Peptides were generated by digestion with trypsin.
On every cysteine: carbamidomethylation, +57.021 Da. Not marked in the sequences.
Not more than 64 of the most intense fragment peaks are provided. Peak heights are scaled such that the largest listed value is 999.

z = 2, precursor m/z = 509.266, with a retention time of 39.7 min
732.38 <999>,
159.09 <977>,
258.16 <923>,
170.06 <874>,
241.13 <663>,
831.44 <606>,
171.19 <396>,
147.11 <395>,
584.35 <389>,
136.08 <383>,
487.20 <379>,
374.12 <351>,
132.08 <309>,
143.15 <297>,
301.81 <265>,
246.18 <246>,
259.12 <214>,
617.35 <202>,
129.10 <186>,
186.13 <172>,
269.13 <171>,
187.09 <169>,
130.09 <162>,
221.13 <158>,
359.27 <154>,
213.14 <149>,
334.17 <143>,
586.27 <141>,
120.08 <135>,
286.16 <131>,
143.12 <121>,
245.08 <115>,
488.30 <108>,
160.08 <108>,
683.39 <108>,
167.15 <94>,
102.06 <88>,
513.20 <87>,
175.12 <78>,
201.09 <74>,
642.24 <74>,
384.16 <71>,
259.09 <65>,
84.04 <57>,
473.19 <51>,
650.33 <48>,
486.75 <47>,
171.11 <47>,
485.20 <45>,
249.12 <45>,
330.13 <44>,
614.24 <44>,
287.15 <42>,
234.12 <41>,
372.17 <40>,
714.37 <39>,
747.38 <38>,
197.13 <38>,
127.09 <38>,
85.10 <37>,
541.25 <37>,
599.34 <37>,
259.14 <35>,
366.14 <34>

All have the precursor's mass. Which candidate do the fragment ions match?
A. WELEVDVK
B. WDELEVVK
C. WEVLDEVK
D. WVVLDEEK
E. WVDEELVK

WVDEELVK, labeled E. Compare the matched b and y ions: 3 for A, 3 for B, 3 for C, 4 for D and 8 for E.

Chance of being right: 0.99
Labelled peaks:
84.04  imm(E-18)
102.06  imm(E)
129.10  y1-18
130.09  y1-17
147.11  y1
159.09  imm(W)
246.18  y2
258.16  a2
286.16  b2
359.27  y3
374.12  int(DEE)
473.19  int(VDEE)
487.20  int(DEEL)
488.30  y4
599.34  y5-18
617.35  y5
714.37  y6-18
732.38  y6
831.44  y7